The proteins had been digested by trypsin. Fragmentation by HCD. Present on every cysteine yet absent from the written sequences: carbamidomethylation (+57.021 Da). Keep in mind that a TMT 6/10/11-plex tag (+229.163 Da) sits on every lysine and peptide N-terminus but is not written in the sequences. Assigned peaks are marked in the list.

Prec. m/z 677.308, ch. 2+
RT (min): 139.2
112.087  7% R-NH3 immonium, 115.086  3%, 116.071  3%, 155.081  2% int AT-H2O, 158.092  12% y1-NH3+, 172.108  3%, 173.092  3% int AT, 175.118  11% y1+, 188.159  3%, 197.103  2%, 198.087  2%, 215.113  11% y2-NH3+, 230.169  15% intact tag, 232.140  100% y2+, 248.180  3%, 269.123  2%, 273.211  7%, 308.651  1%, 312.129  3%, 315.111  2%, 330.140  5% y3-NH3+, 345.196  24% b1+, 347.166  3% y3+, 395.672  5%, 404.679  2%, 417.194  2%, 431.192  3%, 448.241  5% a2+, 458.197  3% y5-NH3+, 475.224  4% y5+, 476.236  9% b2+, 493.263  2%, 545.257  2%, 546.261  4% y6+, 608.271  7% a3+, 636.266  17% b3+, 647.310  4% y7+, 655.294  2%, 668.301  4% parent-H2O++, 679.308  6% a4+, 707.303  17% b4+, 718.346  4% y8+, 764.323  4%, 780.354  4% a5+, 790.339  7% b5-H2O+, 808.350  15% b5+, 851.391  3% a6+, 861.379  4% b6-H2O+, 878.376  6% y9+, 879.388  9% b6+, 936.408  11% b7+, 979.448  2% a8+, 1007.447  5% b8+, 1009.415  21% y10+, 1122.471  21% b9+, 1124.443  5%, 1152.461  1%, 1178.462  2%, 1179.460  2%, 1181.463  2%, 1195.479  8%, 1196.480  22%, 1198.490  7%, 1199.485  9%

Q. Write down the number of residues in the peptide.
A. It contains 11 residues.

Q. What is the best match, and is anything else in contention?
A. DMCATAGADGR
Match probability: 99%

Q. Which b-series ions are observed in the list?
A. b1, b2, b3, b4, b5, b6, b7, b8 and b9.

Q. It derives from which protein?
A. Ion transport domain-containing protein (CHLRE_10g434600v5, A0A2K3DA34), residues 454 to 464.